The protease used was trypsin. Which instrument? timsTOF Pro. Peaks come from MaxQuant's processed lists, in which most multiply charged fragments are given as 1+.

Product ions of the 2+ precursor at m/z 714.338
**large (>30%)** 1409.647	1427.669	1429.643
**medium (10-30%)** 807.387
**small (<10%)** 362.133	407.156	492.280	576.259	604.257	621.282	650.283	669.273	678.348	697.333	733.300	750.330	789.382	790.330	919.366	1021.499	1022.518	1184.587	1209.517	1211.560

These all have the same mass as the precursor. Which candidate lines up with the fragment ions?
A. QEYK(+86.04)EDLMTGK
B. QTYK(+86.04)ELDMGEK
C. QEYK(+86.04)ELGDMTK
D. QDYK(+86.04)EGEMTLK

The answer is D.

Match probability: 90%
Labelled peaks:
b3 407.156
y4 492.280
b4-17 604.257
b4 621.282
y6 678.348
b5-17 733.300
b5 750.330
y7-18 789.382
b6-17 790.330
y7 807.387
b7-17 919.366
y9 1184.587
prec 1427.669